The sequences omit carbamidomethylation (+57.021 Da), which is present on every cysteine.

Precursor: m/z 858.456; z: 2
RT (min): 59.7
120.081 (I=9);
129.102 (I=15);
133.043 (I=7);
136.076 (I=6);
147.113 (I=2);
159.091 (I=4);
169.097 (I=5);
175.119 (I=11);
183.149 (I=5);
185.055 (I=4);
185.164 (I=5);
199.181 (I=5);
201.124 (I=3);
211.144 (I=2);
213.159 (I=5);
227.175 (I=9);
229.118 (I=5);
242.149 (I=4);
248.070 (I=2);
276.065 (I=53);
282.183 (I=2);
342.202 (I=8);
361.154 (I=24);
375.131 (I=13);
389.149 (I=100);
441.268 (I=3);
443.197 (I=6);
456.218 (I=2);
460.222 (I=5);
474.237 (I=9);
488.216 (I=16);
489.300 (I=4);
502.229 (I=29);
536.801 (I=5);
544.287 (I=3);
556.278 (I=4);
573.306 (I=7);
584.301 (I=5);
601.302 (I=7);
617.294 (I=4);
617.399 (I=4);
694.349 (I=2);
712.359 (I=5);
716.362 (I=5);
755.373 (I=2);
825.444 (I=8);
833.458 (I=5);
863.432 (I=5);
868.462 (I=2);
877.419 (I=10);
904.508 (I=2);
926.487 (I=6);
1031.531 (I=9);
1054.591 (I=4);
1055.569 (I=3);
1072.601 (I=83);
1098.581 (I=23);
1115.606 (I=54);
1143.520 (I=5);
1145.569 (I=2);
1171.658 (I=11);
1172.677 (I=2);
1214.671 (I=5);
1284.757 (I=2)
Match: none found
Measured neutral mass: 1714.897 Da

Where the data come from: Biological source: Dreissena polymorpha. Proteins were proteolysed with trypsin. MS used: Q Exactive.